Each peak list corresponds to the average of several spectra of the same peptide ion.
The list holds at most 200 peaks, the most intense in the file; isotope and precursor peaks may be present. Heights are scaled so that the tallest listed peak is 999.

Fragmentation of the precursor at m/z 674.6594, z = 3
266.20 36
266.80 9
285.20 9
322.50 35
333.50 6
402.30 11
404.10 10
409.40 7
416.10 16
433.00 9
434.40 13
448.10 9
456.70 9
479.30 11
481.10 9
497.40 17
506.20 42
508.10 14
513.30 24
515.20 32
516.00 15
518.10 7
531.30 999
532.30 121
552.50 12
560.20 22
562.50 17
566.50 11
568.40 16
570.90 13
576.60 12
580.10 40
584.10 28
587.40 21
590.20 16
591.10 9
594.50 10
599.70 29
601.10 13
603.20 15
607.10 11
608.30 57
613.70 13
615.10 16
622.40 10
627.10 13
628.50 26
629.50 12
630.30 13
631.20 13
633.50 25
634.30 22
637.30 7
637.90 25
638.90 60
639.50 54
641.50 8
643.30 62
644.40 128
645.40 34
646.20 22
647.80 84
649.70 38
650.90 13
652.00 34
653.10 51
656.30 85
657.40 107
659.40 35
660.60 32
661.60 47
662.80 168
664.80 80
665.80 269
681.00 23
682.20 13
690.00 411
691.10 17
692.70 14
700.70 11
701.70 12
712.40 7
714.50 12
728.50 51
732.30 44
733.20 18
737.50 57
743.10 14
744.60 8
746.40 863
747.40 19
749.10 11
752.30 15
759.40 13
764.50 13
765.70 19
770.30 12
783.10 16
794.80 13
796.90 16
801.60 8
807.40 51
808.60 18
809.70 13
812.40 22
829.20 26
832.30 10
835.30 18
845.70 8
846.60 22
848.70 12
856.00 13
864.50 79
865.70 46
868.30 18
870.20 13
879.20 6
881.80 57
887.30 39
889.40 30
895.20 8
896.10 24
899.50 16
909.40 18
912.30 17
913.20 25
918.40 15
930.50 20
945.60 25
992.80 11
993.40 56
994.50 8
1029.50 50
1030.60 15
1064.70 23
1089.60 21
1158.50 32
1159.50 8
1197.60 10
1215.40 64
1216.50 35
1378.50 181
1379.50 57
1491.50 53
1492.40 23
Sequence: FAGGM[+15.9949]FTTTVEGYIPTTGR 0.99
Mods: oxidation on M5
Protein match: Putative proline--tRNA ligase C19C7.06 (prs1, O60155)
Protein positions: 407-425
Protein's organism: Schizosaccharomyces pombe
Order taken from the database: F1-T7, P15-T17, G18-R19
Fragment annotation: [(513.30, "y5-H2O"), (515.20, "b10++"), (531.30, "y5"), (532.30, "y5 iso1"), (608.30, "b12++"), (644.40, "y6"), (645.40, "y6 iso1"), (647.80, "y12++"), (690.00, "b13++"), (746.40, "b14++"), (807.40, "y7"), (808.60, "y7 iso1"), (829.20, "b8"), (864.50, "y8"), (896.10, "b17++"), (930.50, "b9"), (993.40, "y9"), (994.50, "y9 iso1"), (1029.50, "b10"), (1030.60, "b10 iso1"), (1158.50, "b11"), (1159.50, "b11 iso1"), (1215.40, "b12"), (1216.50, "b12 iso1"), (1378.50, "b13"), (1379.50, "b13 iso1"), (1491.50, "b14"), (1492.40, "b14 iso1")]

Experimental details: Material from Schizosaccharomyces pombe was analysed. Dissociation method: CID. Expect fragment mass errors of up to 0.5 m/z.